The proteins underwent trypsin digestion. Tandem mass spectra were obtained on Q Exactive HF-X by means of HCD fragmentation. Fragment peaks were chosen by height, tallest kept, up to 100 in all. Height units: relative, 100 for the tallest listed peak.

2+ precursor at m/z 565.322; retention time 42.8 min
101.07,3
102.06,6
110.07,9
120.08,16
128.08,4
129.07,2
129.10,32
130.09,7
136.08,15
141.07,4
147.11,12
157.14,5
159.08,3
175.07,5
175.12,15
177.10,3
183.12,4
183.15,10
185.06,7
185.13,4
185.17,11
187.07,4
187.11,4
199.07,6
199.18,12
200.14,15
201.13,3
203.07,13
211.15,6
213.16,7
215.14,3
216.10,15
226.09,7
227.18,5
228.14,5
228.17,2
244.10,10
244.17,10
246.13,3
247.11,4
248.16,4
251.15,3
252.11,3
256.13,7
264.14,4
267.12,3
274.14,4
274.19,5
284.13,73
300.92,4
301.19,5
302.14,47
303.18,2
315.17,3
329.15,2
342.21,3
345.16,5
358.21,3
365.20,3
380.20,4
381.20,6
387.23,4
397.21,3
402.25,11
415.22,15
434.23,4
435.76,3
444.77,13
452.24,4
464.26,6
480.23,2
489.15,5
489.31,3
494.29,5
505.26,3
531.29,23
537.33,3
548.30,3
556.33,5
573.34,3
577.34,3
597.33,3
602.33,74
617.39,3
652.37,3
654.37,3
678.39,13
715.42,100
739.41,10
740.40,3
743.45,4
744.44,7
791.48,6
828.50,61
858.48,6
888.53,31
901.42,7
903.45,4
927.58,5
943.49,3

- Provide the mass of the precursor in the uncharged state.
  Mass (neutral) 1128.629 Da, computed as (m/z − 1.00728) × 2.

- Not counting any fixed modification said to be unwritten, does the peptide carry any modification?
  No, nothing to report.

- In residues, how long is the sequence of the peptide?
  It contains 10 residues.

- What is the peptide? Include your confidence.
  DSVILAEQVR
Confidence in the match: almost certain

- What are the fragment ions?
  715.42 y(6); 602.33 y(5); 284.13 b(3)-H2O; 828.50 y(7); 302.14 b(3); 531.29 y(4); 175.12 y(1); 200.14 int QV-CO; 415.22 b(4); 203.07 b(2); 199.18 int IL-CO; 402.25 y(3); 185.17 int VI-CO; 185.06 b(2)-H2O; 213.16 int VI; 102.06 imm. E; 175.07 a(2); 274.19 y(2); 228.14 int QV; 927.58 y(8); 227.18 int IL; 157.14 int LA-CO; 185.13 int LA; 387.23 a(4); 187.11 int SV; 274.14 a(3); 397.21 b(4)-H2O; 101.07 imm. Q; 358.21 y(6)^2+; 329.15 int AEQ